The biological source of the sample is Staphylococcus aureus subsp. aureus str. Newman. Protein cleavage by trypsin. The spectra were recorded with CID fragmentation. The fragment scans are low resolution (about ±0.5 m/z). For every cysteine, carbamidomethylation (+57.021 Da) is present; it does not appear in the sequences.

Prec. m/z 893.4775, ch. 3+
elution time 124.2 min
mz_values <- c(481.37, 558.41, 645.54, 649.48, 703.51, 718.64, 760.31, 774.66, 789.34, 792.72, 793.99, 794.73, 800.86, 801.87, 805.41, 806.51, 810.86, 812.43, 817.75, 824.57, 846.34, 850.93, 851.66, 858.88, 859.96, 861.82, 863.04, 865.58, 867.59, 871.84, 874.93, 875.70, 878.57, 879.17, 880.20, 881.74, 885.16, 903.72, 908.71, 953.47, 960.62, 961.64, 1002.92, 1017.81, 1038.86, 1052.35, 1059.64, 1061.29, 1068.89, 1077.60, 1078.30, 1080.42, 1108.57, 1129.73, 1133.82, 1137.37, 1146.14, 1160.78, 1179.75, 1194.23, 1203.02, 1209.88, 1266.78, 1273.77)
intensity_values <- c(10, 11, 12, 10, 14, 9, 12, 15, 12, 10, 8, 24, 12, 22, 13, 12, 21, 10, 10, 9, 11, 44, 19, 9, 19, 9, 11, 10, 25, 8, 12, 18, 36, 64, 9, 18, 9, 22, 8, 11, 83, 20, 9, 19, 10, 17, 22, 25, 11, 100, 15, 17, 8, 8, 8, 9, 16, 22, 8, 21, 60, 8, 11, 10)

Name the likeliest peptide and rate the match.
EQQIPHGQIQFVITVGEESGLIGAK
Confidence in the match: 99%

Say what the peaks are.
558.41 y6, 645.54 y7, 703.51 b12^2, 774.66 y8, 810.86 b14^2, 824.57 y16^2, 850.93 y24^3, 903.72 y9, 953.47 b17^2, 960.62 y10, 961.64 y10 isotope, 1017.81 b18^2, 1059.64 y11, 1061.29 b19^2, 1146.14 b21^2, 1160.78 y12, 1203.02 b22^2, 1273.77 y13